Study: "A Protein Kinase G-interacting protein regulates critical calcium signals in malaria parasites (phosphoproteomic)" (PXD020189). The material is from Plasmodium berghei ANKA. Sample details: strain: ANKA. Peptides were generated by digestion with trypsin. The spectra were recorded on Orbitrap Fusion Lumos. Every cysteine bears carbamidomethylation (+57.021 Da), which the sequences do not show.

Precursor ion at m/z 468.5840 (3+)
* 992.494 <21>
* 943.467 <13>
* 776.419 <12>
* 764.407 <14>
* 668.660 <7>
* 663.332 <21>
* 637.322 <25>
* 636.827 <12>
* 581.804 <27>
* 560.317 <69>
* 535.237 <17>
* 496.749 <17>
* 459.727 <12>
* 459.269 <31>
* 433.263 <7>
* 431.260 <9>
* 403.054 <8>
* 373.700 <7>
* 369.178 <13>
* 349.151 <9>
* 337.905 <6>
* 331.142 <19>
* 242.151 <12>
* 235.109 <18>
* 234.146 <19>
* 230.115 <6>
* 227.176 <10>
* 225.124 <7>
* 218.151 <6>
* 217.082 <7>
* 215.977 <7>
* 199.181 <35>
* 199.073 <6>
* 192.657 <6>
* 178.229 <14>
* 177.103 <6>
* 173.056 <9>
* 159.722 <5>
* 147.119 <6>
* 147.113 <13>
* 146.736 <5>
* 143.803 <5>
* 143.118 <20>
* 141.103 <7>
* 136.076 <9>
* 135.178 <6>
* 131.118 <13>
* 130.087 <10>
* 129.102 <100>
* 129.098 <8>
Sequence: IQGLSEIKGDESK
Match probability: 99%
Formula: C59H102N16O23
Monoisotopic mass: 1402.7304 Da
Precursor mass error: -0.1 ppm
Intensity explained: 42%
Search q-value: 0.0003
Protein match: Dynein intermediate chain, putative (PBANKA_0822900, A0A509AJK6)
Location: 13-25
Organism: Plasmodium berghei
Precursor neutral mass: 1402.730 Da
Residues the ladder does not order: I1-Q2, G3-L4, S5-E6, G9-E11
Explained peaks: 129.102 y1-H2O | 581.804 y11++ | 637.322 y12-NH3++ | 663.332 y6 | 992.494 y9 | 234.146 y2 | 535.237 y5 | 496.749 y9++ | 147.113 y1 | 776.419 y7 | 242.151 b2 | 636.827 y12-H2O++ | 130.087 y1-NH3 | 225.124 b2-NH3